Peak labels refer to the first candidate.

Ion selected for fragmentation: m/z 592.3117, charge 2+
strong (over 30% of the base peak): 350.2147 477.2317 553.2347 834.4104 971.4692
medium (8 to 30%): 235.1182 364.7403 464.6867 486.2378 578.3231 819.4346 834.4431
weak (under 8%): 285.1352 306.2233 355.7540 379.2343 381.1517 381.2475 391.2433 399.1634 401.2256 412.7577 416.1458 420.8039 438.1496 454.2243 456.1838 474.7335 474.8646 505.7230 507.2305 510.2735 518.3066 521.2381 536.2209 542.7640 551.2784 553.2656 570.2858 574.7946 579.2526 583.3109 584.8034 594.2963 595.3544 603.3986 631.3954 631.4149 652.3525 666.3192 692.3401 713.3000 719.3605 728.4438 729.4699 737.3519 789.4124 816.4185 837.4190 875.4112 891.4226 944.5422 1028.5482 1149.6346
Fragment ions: 235.1182 [int. HP], 350.2147 [b3], 379.2343 [int. PALP], 381.1517 [y4-H2O], 399.1634 [y4], 456.1838 [y5], 477.2317 [y10-H2O^2], 486.2378 [y10^2], 518.3066 [b5], 551.2784 [int. PALPGD], 553.2347 [y6], 583.3109 [p-H2O^2], 603.3986 [a6], 631.3954 [b6], 666.3192 [y7], 728.4438 [b7], 737.3519 [y8], 834.4104 [y9], 971.4692 [y10], 1028.5482 [b11]
Call: VLHPALPGDAGH, probability 99%
Modifications: none
Chemical formula: C53H82N16O15
Calculated mass: 1182.6146 Da
Mass error: -4.8 ppm
Explained intensity: 62%
Bond coverage: 8 of 11
From protein: Cystathionine beta-lyase (CCNA_01491, A0A0H3C825)
Specificity: one end was not made by the enzyme
Order taken from the database: V1-L2, D9-G11

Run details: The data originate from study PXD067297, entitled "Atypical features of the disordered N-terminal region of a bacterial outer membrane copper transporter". Source organism: Caulobacter vibrioides NA1000. Recorded for this sample: strain: NA1000; medium: PYE. Proteolysis was carried out with trypsin. Instrument for these spectra: timsTOF Pro.